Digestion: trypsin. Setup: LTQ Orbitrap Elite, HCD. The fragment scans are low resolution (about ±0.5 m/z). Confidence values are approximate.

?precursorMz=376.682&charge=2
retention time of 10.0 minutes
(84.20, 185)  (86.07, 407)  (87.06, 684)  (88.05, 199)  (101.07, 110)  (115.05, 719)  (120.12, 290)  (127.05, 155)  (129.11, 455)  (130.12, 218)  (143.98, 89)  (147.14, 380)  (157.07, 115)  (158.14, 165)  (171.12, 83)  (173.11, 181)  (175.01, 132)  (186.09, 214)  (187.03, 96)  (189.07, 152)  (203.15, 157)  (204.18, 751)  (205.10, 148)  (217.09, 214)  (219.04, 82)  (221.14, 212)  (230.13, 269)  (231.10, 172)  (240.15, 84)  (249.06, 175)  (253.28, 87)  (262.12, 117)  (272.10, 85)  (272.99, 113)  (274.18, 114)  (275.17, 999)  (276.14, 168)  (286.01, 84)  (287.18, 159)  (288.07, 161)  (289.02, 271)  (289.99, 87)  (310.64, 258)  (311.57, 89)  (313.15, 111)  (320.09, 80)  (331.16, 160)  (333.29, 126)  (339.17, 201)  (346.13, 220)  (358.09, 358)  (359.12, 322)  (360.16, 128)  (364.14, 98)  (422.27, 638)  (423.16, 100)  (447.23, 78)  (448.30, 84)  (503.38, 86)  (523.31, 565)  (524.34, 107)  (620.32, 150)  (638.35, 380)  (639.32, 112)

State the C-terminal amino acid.
It is lysine (K).

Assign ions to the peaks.
- 87.06: a(2)
- 115.05: b(2)
- 120.12: imm. F
- 129.11: y(1)-H2O
- 147.14: y(1)
- 204.18: y(2)
- 230.13: b(3)
- 275.17: y(3)
- 313.15: b(4)-H2O
- 331.16: b(4)
- 422.27: y(4)
- 423.16: y(4) isotope
- 523.31: y(5)
- 524.34: y(5) isotope
- 620.32: y(6)-H2O
- 638.35: y(6)
- 639.32: y(6) isotope

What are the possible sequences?
GGDTFAGK
Confidence: very strong, 99%
Alternatives: none

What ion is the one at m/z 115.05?
m/z: 115.05 | Ion: b(2) | Description: the first 2 residues (GG), charge 1+

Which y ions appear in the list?
y1, y2, y3, y4, y5 and y6.